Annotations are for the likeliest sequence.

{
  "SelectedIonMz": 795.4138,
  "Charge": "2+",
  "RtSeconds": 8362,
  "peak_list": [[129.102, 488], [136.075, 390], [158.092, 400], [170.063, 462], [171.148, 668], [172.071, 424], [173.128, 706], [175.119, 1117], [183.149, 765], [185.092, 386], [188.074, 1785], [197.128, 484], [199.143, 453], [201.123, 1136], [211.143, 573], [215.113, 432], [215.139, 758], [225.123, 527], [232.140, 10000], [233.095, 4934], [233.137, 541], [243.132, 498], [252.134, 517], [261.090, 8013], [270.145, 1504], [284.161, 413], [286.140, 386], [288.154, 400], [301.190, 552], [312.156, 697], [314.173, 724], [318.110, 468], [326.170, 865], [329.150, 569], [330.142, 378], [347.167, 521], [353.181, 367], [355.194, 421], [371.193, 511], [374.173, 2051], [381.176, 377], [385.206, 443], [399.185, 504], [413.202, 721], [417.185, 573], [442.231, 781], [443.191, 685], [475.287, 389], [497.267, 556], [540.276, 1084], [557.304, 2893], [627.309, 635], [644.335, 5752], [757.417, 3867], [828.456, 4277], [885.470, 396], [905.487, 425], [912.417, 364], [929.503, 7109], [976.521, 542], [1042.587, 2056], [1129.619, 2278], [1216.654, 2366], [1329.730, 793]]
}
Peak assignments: 158.092 y1-NH3 | 173.128 int. LS-CO | 175.119 y1 | 183.149 int. PI-CO | 185.092 int. SP | 197.128 int. LT-H2O | 201.123 int. LS | 211.143 int. PI | 215.113 y2-NH3 | 215.139 int. LT | 225.123 int. EL-H2O | 232.140 y2 | 233.095 a2 | 243.132 int. EL | 261.090 b2 | 270.145 int. LSS-H2O | 286.140 int. IDG | 288.154 int. LSS | 326.170 int. PID | 330.142 y3-NH3 | 347.167 y3 | 374.173 b3 | 413.202 int. SPID | 443.191 b4-H2O | 540.276 y5-NH3 | 557.304 y5 | 627.309 y6-NH3 | 644.335 y6 | 757.417 y7 | 828.456 y8 | 929.503 y9 | 1042.587 y10 | 1129.619 y11 | 1216.654 y12 | 1329.730 y13
ID: MELSSLTAISPIDGR
Est. probability: 99%
Lower-ranked matches: none found
Mods: none; Elemental formula: C67H116N18O24S; Share of listed intensity explained: 82%; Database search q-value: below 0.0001; Protein: Adenylosuccinate lyase (purB, B4EVG0); Measured neutral mass: 1588.813 Da; Order not fixed by the main ion series: M1-E2, P11-I12
Likely also present: VVDAMVASITESLQK (2+, m/z 795.92): 199.143 b2 | 314.173 b3 | 385.206 b4 | 475.287 y4 | 905.487 y8

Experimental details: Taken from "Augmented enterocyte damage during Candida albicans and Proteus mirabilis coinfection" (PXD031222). Species in the dataset: Candida albicans and Proteus mirabilis HI4320. The sample: strain: HI4320; medium: KBM cell culture medium; treatment: none (unconditioned medium); time: 5 h. Protein digestion was performed with trypsin. Acquisition instrument: Q Exactive HF.